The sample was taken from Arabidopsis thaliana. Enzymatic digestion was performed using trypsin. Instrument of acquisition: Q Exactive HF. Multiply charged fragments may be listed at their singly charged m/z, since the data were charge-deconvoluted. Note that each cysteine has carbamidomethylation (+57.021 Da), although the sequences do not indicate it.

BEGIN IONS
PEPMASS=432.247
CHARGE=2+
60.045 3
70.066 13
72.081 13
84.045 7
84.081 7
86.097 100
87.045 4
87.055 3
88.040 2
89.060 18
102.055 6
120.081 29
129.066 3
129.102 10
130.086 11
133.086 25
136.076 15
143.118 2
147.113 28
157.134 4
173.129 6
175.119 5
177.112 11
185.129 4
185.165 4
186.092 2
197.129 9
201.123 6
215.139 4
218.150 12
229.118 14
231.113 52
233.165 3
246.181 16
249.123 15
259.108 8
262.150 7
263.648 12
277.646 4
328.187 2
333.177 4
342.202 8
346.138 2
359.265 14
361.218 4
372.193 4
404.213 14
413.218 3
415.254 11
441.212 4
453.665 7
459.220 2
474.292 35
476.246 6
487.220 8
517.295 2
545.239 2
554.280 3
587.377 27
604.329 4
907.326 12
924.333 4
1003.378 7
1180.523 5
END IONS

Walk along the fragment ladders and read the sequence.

The precursor is at m/z 432.247, its charge is 2+, and its neutral mass is 862.479 Da.

The y-ion series, read from the C-terminus, with a start of 19.018 (water plus a proton):
y1 147.113: +128.095 = K
y2 246.181: +99.068 = V
y3 359.265: +113.084 = L/I
y4 474.292: +115.027 = D
y5 587.377: +113.085 = L/I
Spacing between the final y ion and MH+: 276.11 = a gap that could be E + F

Partial sequence: <276.11>LDLVK. Each L may be isoleucine.

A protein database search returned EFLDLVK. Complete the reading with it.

276.11 Da is EF, whose residues add up to 276.111.
The peptide's calculated mass is 862.480 Da.

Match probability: 99%
Peak identities: 86.097: L/I immonium, 474.292: y_4, 120.081: F immonium, 147.113: y_1, 587.377: y_5, 246.181: y_2, 249.123: a_2, 229.118: int LD, 359.265: y_3, 72.081: V immonium, 130.086: y_1-NH3, 129.102: y_1-H2O, 342.202: int LDL, 487.220: b_4-H2O, 259.108: b_2-H2O, 84.045: E-H2O immonium, 84.081: K-NH3 immonium, 102.055: a_1, 201.123: int LD-CO, 372.193: b_3-H2O, 88.040: D immonium, 328.187: int DLV